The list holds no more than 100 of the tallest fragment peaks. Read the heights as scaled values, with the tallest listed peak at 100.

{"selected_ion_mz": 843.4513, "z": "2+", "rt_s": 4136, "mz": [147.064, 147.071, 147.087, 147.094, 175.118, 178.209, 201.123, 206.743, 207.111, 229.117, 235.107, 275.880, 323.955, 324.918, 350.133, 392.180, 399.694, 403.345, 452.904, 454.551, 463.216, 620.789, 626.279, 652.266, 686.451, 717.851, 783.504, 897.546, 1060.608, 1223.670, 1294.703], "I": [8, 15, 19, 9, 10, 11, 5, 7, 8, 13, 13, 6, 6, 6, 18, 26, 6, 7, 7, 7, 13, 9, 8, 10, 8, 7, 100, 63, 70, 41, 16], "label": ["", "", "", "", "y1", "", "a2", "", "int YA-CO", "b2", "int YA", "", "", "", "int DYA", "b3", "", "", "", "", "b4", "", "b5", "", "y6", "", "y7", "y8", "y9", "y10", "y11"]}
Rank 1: LDYAYYNPLSLVVR (almost certain, 99%)
PTMs: none
Chemical formula: C80H120N18O22
Precursor mass error: +3.3 ppm
Intensity explained: 75%
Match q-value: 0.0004
Protein match: Putative aliphatic sulfonates-binding protein (MSMEI_0535, I7G200)
Protein positions: 36-49
Stretches of unproven order: L1-D2, L9-V13

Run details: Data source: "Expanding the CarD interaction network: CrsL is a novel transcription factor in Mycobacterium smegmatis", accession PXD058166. The sample was prepared from Mycolicibacterium smegmatis. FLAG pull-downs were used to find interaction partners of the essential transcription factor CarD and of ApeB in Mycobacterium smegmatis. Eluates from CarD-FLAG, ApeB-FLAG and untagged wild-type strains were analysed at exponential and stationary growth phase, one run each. Recorded for this sample: material: cells; genotype: CarD-FLAG; treatment: anhydrotetracycline induction; dose: 1 ng/mL anhydrotetracycline; time: stationary phase (24 h); medium: Middlebrook 7H9 with 0.2% glycerol and 0.05% Tween 80; extract: anti-FLAG immunoprecipitation eluate. Digest: trypsin. The instrument was Orbitrap Fusion Lumos, and the fragmentation method was HCD.